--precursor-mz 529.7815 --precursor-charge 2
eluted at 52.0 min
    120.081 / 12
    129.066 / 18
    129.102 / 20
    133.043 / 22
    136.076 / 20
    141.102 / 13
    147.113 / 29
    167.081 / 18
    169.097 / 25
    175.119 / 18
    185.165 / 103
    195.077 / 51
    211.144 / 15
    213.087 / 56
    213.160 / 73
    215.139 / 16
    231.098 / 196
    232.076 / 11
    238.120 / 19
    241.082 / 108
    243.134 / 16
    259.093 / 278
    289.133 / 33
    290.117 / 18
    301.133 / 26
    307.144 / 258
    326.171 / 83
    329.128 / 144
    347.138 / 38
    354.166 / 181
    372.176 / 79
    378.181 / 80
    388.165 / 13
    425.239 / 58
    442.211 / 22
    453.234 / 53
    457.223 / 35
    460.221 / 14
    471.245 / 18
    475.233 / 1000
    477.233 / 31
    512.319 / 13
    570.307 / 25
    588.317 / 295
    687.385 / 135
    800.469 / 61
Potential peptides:
1) EEIVIPAC(cam)K | 0.99
Modifications: carbamidomethylation on C8; Elemental formula: C46H79N11O15S; Explained intensity: 87%; Cleavages seen: 7 of 8; Neutral mass: 1057.548 Da; Order not shown by the fragments: none
Identified fragments: 147.113: y1+ | 307.144: y2+ | 378.181: y3+ | 475.233: y4+ | 238.120: y4++ | 588.317: y5+ | 687.385: y6+ | 800.469: y7+ | 259.093: b2+ | 372.176: b3+ | 471.245: b4+ | 129.102: y1-H2O+ | 289.133: y2-H2O+ | 290.117: y2-NH3+ | 457.223: y4-H2O+ | 241.082: b2-H2O+ | 354.166: b3-H2O+ | 453.234: b4-H2O+ | 231.098: a2+ | 141.102: internal PA-CO | 169.097: internal PA | 185.165: internal IV-CO | 211.144: internal IP | 213.160: internal IV | 215.139: internal EI-CO | 232.076: internal AC(cam) | 243.134: internal EI | 329.128: internal PAC(cam) | 442.211: internal IPAC(cam) | 133.043: immonium C(cam)

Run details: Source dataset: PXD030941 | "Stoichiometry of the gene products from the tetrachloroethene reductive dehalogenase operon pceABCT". The analysed material came from Dehalobacter restrictus. Digestion was done with trypsin. How were the spectra acquired? On Orbitrap Exploris 480, using HCD.